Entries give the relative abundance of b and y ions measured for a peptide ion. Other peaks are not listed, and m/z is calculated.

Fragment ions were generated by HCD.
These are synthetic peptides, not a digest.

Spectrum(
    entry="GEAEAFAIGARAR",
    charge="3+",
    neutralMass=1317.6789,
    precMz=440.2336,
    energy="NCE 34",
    mz=[175.119, 187.071, 246.156, 258.108, 265.662, 322.204, 357.722, 387.151, 431.256, 466.775, 473.294, 530.316, 531.296, 566.815, 643.400, 714.437, 861.505, 932.542],
    intensity=[110, 609, 30, 100, 60, 100, 260, 10, 500, 999, 20, 130, 529, 979, 60, 60, 20, 10],
    label=["y1", "b2", "y2", "b3", "y5^2+", "y6^2+", "y7^2+", "b4", "y8^2+", "y9^2+", "y4", "y5", "y10^2+", "y11^2+", "y6", "y7", "y8", "y9"]
)

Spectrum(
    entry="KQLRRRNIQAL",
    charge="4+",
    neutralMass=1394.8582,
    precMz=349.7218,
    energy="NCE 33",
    mz=[132.102, 203.139, 318.202, 355.897, 398.583, 419.778, 422.262, 423.262, 476.799, 533.341, 597.371],
    intensity=[333, 59, 118, 353, 999, 20, 78, 118, 39, 215, 215],
    label=["y1", "y2", "b7^3+", "b8^3+", "b9^3+", "b6^2+", "b10^3+", "y10^3+", "b7^2+", "b8^2+", "b9^2+"]
)

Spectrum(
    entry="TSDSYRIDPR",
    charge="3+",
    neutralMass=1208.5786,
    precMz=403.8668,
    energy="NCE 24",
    mz=[175.119, 189.087, 272.172, 453.743, 469.714, 511.257, 554.773],
    intensity=[30, 90, 999, 20, 20, 60, 90],
    label=["y1", "b2", "y2", "y7^2+", "b8^2+", "y8^2+", "y9^2+"]
)

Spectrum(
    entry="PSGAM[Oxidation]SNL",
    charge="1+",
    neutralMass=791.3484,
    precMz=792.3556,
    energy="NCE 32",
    mz=[185.092, 242.114, 246.145, 313.151, 333.177, 460.186, 480.212, 547.218, 551.249, 661.261, 695.303],
    intensity=[110, 370, 130, 999, 120, 769, 260, 330, 110, 619, 100],
    label=["b2", "b3", "y2", "b4", "y3", "b5", "y4", "b6", "y5", "b7", "y7"]
)

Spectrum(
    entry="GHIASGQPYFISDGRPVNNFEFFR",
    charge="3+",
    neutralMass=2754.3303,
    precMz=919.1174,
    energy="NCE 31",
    mz=[175.119, 195.088, 308.172, 322.187, 379.209, 466.241, 469.256, 523.262, 651.321, 691.852, 745.367, 749.365, 792.881, 911.437, 922.958, 973.453, 1053.016, 1117.045, 1145.556, 1169.574, 1171.589, 1189.072, 1217.582, 1224.590, 1281.132, 1382.696],
    intensity=[90, 999, 370, 10, 110, 40, 50, 30, 80, 400, 10, 10, 20, 10, 20, 20, 270, 30, 130, 90, 20, 270, 20, 480, 210, 50],
    label=["y1", "b2", "b3", "y2", "b4", "b5", "y3", "b6", "b7", "y11^2+", "y5", "y12^2+", "y13^2+", "b9", "y15^2+", "y7", "y17^2+", "y18^2+", "y19^2+", "y9", "b11", "y20^2+", "b22^2+", "y21^2+", "y22^2+", "y11"]
)

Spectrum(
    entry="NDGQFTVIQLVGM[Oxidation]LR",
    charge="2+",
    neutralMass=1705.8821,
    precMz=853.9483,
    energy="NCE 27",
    mz=[175.119, 230.077, 287.099, 288.203, 415.157, 435.238, 492.260, 562.226, 591.328, 646.873, 663.273, 704.412, 710.903, 762.342, 832.471, 875.426, 945.555, 1003.484, 1044.623, 1116.568, 1145.671, 1215.637, 1272.658, 1292.740, 1420.798, 1477.820],
    intensity=[90, 270, 110, 90, 370, 70, 679, 200, 360, 20, 100, 300, 20, 110, 659, 80, 999, 50, 410, 70, 609, 40, 20, 490, 30, 30],
    label=["y1", "b2", "b3", "y2", "b4", "y3", "y4", "b5", "y5", "y11^2+", "b6", "y6", "y12^2+", "b7", "y7", "b8", "y8", "b9", "y9", "b10", "y10", "b11", "b12", "y11", "y12", "y13"]
)

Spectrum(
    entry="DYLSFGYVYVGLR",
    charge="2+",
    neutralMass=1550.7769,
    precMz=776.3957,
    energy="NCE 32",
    mz=[175.119, 279.098, 288.203, 345.224, 392.182, 444.293, 479.214, 607.356, 706.425, 869.488, 926.509, 1073.578, 1160.610, 1273.694],
    intensity=[110, 739, 10, 150, 150, 70, 70, 290, 320, 270, 999, 539, 909, 150],
    label=["y1", "b2", "y2", "y3", "b3", "y4", "b4", "y5", "y6", "y7", "y8", "y9", "y10", "y11"]
)

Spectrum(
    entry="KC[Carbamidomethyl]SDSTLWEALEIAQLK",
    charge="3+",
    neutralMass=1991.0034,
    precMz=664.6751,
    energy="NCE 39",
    mz=[147.113, 230.150, 260.197, 289.133, 388.255, 459.293, 489.721, 491.192, 554.242, 572.377, 578.224, 589.761, 679.272, 701.419, 792.356, 814.503, 885.540, 978.435, 1014.583, 1107.478, 1178.515, 1200.662],
    intensity=[391, 65, 478, 65, 282, 695, 65, 152, 65, 543, 87, 22, 326, 565, 999, 348, 348, 304, 174, 87, 130, 22],
    label=["y1", "y4^2+", "y2", "b2", "y3", "y4", "b8^2+", "b4", "b9^2+", "y5", "b5", "b10^2+", "b6", "y6", "b7", "y7", "y8", "b8", "y9", "b9", "b10", "y10"]
)

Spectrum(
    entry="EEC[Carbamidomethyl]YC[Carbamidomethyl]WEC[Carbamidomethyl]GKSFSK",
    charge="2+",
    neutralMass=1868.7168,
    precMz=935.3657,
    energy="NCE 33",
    mz=[147.113, 234.145, 259.092, 381.213, 419.123, 468.245, 582.186, 596.340, 644.776, 653.362, 726.308, 806.323, 813.392, 870.844, 942.435, 1128.514, 1288.545, 1451.608, 1611.639],
    intensity=[193, 578, 277, 253, 518, 566, 72, 156, 265, 530, 108, 277, 855, 96, 759, 999, 819, 361, 108],
    label=["y1", "y2", "b2", "y3", "b3", "y4", "b4", "y5", "y10^2+", "y6", "y11^2+", "y12^2+", "y7", "y13^2+", "y8", "y9", "y10", "y11", "y12"]
)

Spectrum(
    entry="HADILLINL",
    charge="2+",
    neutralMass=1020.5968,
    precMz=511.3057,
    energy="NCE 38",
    mz=[132.102, 209.103, 246.145, 324.130, 437.214, 550.298, 663.382, 776.466],
    intensity=[180, 240, 210, 420, 709, 999, 629, 50],
    label=["y1", "b2", "y2", "b3", "b4", "b5", "b6", "b7"]
)

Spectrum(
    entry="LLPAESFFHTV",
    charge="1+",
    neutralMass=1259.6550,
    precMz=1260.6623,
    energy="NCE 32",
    mz=[219.134, 227.175, 324.228, 356.193, 395.265, 503.261, 524.308, 611.340, 650.330, 737.362, 758.408, 866.404, 905.477, 937.441, 1034.494, 1042.536, 1143.583, 1147.578],
    intensity=[40, 50, 40, 659, 40, 270, 60, 80, 170, 250, 120, 140, 210, 50, 999, 529, 260, 30],
    label=["y2", "b2", "b3", "y3", "b4", "y4", "b5", "b6", "y5", "y6", "b7", "y7", "b8", "y8", "y9", "b9", "b10", "y10"]
)

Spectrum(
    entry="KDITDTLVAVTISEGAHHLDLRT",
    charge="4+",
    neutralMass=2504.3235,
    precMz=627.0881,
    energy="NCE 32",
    mz=[120.066, 244.129, 276.167, 377.714, 389.251, 394.213, 443.748, 446.243, 479.266, 504.278, 510.273, 516.943, 528.800, 573.288, 574.794, 579.324, 617.362, 618.310, 674.336, 674.852, 683.364, 725.376, 754.421, 774.910, 787.420, 810.429, 859.963, 886.488, 891.480, 957.525, 1019.538, 1056.594, 1157.641],
    intensity=[110, 40, 60, 30, 579, 40, 110, 50, 100, 90, 130, 70, 40, 100, 140, 40, 100, 819, 270, 509, 30, 999, 160, 330, 629, 460, 110, 280, 100, 330, 50, 40, 40],
    label=["y1", "b2", "y2", "y6^2+", "y3", "b7^2+", "b8^2+", "y7^2+", "b9^2+", "y4", "y9^2+", "y14^3+", "b10^2+", "b5", "y10^2+", "b11^2+", "y5", "y11^2+", "b6", "y12^2+", "y19^3+", "y13^2+", "y6", "y14^2+", "b7", "y15^2+", "y16^2+", "b8", "y7", "b9", "y9", "b10", "b11"]
)

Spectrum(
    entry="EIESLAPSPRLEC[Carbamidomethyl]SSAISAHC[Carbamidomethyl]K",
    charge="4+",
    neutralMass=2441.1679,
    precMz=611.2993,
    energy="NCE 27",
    mz=[147.113, 243.134, 301.639, 307.143, 358.181, 372.177, 393.700, 437.216, 444.202, 480.732, 515.240, 560.747, 568.271, 600.622, 602.271, 624.301, 643.330, 661.996, 691.007, 715.356, 734.021, 786.393, 808.388, 851.904, 873.425, 900.430, 935.949, 960.457, 992.491],
    intensity=[30, 70, 20, 30, 30, 20, 10, 20, 30, 10, 30, 30, 20, 999, 210, 490, 30, 30, 90, 80, 50, 60, 100, 80, 30, 679, 130, 30, 30],
    label=["y1", "b2", "y5^2+", "y2", "y6^2+", "b3", "y7^2+", "y8^2+", "y3", "y9^2+", "y4", "y10^2+", "y15^3+", "y16^3+", "y5", "y17^3+", "b6", "y18^3+", "y19^3+", "y6", "y20^3+", "y7", "y14^2+", "y15^2+", "y8", "y16^2+", "y17^2+", "y9", "y18^2+"]
)

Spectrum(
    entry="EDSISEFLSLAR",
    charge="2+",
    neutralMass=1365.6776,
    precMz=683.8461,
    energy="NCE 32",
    mz=[175.119, 245.077, 246.156, 332.109, 359.240, 446.272, 559.356, 706.425, 835.467, 922.499, 1035.583, 1122.615],
    intensity=[90, 120, 70, 210, 60, 250, 210, 350, 240, 999, 100, 100],
    label=["y1", "b2", "y2", "b3", "y3", "y4", "y5", "y6", "y7", "y8", "y9", "y10"]
)